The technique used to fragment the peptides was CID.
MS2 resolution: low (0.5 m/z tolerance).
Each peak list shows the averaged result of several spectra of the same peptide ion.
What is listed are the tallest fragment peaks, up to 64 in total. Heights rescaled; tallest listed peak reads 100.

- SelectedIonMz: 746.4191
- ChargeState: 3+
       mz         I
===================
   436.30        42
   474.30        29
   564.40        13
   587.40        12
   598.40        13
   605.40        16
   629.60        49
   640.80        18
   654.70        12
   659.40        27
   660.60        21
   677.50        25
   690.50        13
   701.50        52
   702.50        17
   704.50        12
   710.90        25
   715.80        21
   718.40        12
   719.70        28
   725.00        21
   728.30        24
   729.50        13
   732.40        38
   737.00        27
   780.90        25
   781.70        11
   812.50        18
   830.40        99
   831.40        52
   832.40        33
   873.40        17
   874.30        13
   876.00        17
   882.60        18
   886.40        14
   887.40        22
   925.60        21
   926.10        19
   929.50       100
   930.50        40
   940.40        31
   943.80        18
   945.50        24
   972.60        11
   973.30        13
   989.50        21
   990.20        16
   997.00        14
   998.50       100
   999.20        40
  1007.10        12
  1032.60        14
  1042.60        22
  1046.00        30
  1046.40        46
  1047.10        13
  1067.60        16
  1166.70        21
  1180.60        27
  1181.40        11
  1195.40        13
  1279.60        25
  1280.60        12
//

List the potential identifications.
LKPGAPIPEEYLVENLDLVK
Estimated confidence: confident
Runners-up: none found

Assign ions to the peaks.
- 998.50: y18(2+)
- 929.50: y8
- 830.40: y7
- 701.50: y6
- 831.40: y7 M+1
- 1046.40: b19(2+)
- 930.50: y8 M+1
- 732.40: y12(2+)
- 940.40: b17(2+)
- 474.30: y4
- 677.50: b7
- 780.90: y13(2+)
- 1042.60: y9
- 882.60: b16(2+)
- 812.50: y7-H2O
- 702.50: y6 M+1
- 1032.60: b10
- 886.40: y15(2+) or b9-NH3
- 564.40: b6
- 598.40: b11(2+)
- 704.50: b13(2+)
- 587.40: y5

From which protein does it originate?
C-1-tetrahydrofolate synthase, mitochondrial (ade9, O43007), residues 749 to 768.

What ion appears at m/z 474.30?
Ion: y4. m/z: 474.30. Corresponds to the last 4 residues (DLVK), charge 1+.

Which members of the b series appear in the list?
b6, b7, b10, b11, b13, b16, b17 and b19.